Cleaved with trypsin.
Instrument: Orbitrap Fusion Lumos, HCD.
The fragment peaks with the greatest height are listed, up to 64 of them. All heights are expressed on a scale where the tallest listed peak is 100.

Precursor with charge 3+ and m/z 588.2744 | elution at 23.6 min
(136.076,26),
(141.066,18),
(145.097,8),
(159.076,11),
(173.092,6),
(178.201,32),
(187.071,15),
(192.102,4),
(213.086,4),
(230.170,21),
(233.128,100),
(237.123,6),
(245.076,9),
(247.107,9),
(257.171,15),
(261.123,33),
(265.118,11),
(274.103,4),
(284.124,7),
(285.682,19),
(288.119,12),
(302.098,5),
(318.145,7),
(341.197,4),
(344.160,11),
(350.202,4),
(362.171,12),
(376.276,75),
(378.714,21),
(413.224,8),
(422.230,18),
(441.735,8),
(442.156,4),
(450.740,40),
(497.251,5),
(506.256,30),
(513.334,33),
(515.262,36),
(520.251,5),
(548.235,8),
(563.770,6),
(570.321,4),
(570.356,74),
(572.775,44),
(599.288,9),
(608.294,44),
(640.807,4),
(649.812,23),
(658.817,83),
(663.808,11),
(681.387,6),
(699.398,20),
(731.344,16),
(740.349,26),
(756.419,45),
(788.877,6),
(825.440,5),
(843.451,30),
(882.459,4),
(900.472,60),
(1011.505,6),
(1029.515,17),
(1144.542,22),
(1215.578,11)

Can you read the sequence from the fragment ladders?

Charge 3+ and m/z 588.2744 put the neutral mass of the precursor at 1761.801 Da.

y ladder (C-terminus first), start = water + proton (19.018):
y1 376.276: +357.258 = K(+229.16)
y2 513.334: +137.058 = H
y3 570.356: +57.022 = G
y4 699.398: +129.042 = E
y5 756.419: +57.021 = G
y6 843.451: +87.032 = S
y7 900.472: +57.021 = G
y8 1029.515: +129.043 = E
y9 1144.542: +115.027 = D
y10 1215.578: +71.036 = A
Between the last y ion and the whole peptide (MH+): 547.23 = a gap, not read here

With a proton (1.007) as the starting point, the b ladder from the N-terminus reads:
b 187.071: +186.064 = a mass that would fit W, or A + D, or E + G
b 284.124: +97.053 = P
b 548.235: +264.111 = a mass that would fit T + Y

From these steps alone: [186.064]P[264.111]ADEGSGEGHK(tmt).

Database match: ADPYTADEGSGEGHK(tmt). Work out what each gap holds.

Gap 186.064 -> AD (186.064)
Gap 264.111 -> YT (264.111)
Its calculated mass is 1761.801 Da, and the precursor gives 1761.801.

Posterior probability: 0.99
Identified fragments: 376.276 -> y1 +K(tmt) | 513.334 -> y2 +H | 257.171 -> y2++ | 570.356 -> y3 +G | 285.682 -> y3++ | 699.398 -> y4 +E | 350.202 -> y4++ | 756.419 -> y5 +G | 378.714 -> y5++ | 843.451 -> y6 +S | 422.230 -> y6++ | 900.472 -> y7 +G | 450.740 -> y7++ | 1029.515 -> y8 +E | 515.262 -> y8++ | 1144.542 -> y9 +D | 572.775 -> y9++ | 1215.578 -> y10 +A | 608.294 -> y10++ | 658.817 -> y11++ +T | 740.349 -> y12++ +Y | 788.877 -> y13++ +P | 187.071 -> b2 +AD | 284.124 -> b3 +P | 548.235 -> b5 +YT | 681.387 -> y4-H2O | 341.197 -> y4-H2O++ | 825.440 -> y6-H2O | 413.224 -> y6-H2O++ | 882.459 -> y7-H2O | 441.735 -> y7-H2O++ | 1011.505 -> y8-H2O | 506.256 -> y8-H2O++ | 563.770 -> y9-H2O++ | 599.288 -> y10-H2O++ | 649.812 -> y11-H2O++ | 731.344 -> y12-H2O++ | 159.076 -> a2 | 145.097 -> int. TA-CO | 173.092 -> int. TA | 213.086 -> int. DP | 233.128 -> int. PY-CO | 237.123 -> int. YT-CO | 245.076 -> int. DE | 247.107 -> int. YT-H2O | 261.123 -> int. PY | 265.118 -> int. YT | 274.103 -> int. EGS | 288.119 -> int. TAD | 302.098 -> int. DEG | 344.160 -> int. PYT-H2O | 362.171 -> int. PYT | 136.076 -> imm(Y) | 230.170 -> intact tag